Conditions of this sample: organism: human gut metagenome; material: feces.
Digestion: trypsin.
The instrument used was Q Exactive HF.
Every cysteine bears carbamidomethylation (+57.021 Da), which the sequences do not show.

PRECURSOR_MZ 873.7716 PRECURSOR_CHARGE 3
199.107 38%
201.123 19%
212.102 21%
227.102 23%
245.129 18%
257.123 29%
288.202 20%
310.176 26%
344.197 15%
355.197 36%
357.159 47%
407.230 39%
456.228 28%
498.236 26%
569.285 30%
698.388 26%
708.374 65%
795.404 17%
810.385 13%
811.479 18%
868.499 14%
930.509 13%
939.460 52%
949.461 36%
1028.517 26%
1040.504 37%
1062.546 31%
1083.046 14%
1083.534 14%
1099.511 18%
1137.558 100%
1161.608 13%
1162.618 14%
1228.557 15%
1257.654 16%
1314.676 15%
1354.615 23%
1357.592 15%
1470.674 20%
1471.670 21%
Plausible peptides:
1. AANPTPEKPFVLGCPTGSSPLGMYK (prob. 90%)
Chemical formula: C117H183N29O35S2
Matched intensity: 47%
Neutral mass: 2618.293 Da
Termini: one end was not made by the enzyme
Order not shown by the fragments: A1-N3, P4-T5, P6-L12, G13-C14, G17-S18, P20-L21, G22-M23, Y24-K25
Annotated peaks: y2 at 310.176 | y4 at 498.236 | y6 at 708.374 | y7 at 795.404 | y9 at 939.460 | y10 at 1040.504 | y11 at 1137.558 | y11 2+ at 569.285 | y13 at 1354.615 | y20 2+ at 1083.046 | b3 at 257.123 | int. PFV at 344.197 | int. PEK at 355.197 | int. PEKPFV at 698.388